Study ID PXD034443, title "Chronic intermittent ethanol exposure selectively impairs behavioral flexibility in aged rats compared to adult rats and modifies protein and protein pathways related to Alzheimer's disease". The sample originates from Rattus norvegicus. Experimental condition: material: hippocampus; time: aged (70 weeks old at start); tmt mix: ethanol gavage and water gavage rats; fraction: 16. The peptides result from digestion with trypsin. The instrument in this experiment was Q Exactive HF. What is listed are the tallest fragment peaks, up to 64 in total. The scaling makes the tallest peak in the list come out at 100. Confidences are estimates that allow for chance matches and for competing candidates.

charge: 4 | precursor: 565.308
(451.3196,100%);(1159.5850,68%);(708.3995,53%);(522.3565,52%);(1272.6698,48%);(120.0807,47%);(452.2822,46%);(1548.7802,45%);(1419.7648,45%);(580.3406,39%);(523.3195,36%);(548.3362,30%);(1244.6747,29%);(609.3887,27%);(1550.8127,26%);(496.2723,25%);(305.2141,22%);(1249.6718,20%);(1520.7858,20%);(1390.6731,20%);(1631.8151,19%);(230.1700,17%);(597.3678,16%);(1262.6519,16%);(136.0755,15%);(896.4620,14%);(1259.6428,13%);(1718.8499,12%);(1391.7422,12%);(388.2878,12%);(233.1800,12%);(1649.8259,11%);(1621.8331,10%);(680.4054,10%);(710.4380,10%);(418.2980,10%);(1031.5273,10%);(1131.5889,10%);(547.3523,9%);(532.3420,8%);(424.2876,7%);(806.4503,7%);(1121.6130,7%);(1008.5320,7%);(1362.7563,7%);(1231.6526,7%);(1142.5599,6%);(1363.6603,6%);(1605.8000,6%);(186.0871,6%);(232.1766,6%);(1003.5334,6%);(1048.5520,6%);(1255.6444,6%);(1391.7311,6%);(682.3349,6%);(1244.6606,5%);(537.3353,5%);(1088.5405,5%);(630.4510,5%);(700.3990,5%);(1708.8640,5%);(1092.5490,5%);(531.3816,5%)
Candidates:
* [TMTpro]-FAGQMGIQLFETSAK[TMTpro] plus a sodium ion in place of a proton (+21.982 Da), site not determined	90%
Protein: Ras-related protein Rab-35 (Rab35, Q5U316)
Location: 138-152
Taxon: Rattus norvegicus
Precursor neutral mass: 2257.203 Da
Assignments:
- 120.08: imm F
- 186.09: internal-GQ
- 305.21: tag ion
- 424.29: a1
- 451.32: y1
- 452.28: b1
- 522.36: y2
- 523.32: b2
- 580.34: b3
- 609.39: y3
- 680.41: a4
- 708.40: b4
- 710.44: y4
- 896.46: b6
- 1008.53: y6
- 1121.61: y7
- 1231.65: y8-H2O
- 1249.67: y8
- 1362.76: y9
- 1419.76: y10
- 1520.79: a11
- 1548.78: b11
- 1550.81: y11
- 1621.83: a12
- 1631.82: b12-H2O
- 1649.83: b12
- 1718.85: b13-H2O